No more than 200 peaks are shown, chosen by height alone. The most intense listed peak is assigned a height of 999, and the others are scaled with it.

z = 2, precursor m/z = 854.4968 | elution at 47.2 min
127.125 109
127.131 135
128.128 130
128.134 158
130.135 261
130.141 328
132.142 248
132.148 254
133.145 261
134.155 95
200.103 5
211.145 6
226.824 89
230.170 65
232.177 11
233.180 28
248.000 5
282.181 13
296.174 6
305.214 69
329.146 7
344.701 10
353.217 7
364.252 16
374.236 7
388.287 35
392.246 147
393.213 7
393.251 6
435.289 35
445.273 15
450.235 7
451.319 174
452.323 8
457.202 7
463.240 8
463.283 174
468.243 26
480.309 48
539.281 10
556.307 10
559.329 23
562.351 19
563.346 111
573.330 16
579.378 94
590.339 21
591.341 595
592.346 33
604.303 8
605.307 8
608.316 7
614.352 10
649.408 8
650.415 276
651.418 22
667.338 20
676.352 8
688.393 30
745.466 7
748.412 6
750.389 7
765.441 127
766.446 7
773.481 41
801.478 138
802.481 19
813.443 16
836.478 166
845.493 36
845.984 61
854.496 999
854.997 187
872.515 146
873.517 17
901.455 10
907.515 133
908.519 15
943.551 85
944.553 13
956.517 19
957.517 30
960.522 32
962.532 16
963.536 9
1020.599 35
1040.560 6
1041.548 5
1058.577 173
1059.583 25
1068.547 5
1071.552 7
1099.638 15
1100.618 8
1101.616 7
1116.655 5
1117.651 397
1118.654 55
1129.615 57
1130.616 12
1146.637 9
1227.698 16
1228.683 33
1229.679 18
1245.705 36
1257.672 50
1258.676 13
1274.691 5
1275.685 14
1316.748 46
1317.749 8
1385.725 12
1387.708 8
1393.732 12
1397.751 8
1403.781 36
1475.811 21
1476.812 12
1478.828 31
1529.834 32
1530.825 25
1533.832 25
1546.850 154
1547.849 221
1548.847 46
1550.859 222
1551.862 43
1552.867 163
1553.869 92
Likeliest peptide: [+304.2071]-SAQPLAADAQK[+304.2071]
Probability correct: 99%
Mods: a TMTpro tag on the N-terminus and a TMTpro tag on K11
Chemical formula: C62[13C]14H128N16[15N]4O23
Mass error: -1.3 ppm
Matched intensity: 80%
Bonds covered: 10 of 10
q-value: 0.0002
Explained peaks:
451.319 → y1
579.378 → y2
650.415 → y3
765.441 → y4
836.478 → y5
907.515 → y6
1020.599 → y7
1117.651 → y8
559.329 → y8^2
1245.705 → y9
1316.748 → y10
392.246 → b1
463.283 → b2
591.341 → b3
688.393 → b4
801.478 → b5
872.515 → b6
943.551 → b7
1058.577 → b8
1129.615 → b9
1257.672 → b10
562.351 → y2-NH3
748.412 → y4-NH3
1099.638 → y8-H2O
1100.618 → y8-NH3
1227.698 → y9-H2O
1228.683 → y9-NH3
614.352 → y9-H2O^2
445.273 → b2-H2O
573.330 → b3-H2O
1040.560 → b8-H2O
1041.548 → b8-NH3
364.252 → a1
435.289 → a2
563.346 → a3
773.481 → a5
1101.616 → a9
1229.679 → a10
845.493 → precursor-H2O^2
845.984 → precursor-NH3^2
854.496 → precursor^2
200.103 → int AQ
211.145 → int PL
282.181 → int PLA
329.146 → int AADA
353.217 → int PLAA
468.243 → int PLAAD
539.281 → int PLAADA
305.214 → whole tag
127.125 → reporter ion
127.131 → reporter ion
128.128 → reporter ion
128.134 → reporter ion
130.135 → reporter ion
130.141 → reporter ion
132.142 → reporter ion
132.148 → reporter ion
133.145 → reporter ion
134.155 → reporter ion
393.251 → b1 isotope
452.323 → y1 isotope
592.346 → b3 isotope
651.418 → y3 isotope
766.446 → y4 isotope
802.481 → b5 isotope
854.997 → precursor^2 isotope
873.517 → b6 isotope
908.519 → y6 isotope
944.553 → b7 isotope
1059.583 → b8 isotope
1118.654 → y8 isotope
1130.616 → b9 isotope
1258.676 → b10 isotope
1317.749 → y10 isotope

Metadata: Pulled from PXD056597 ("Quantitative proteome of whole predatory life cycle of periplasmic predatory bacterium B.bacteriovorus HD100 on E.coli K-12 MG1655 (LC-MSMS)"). Sample: Bdellovibrio bacteriovorus HD100. Recorded for this sample: strain: HD100 and K-12 MG1655; material: cell pellet; genotype: wild type; medium: Ca/HEPES buffer. The proteins had been digested by trypsin. Spectrometer: Orbitrap Fusion Lumos.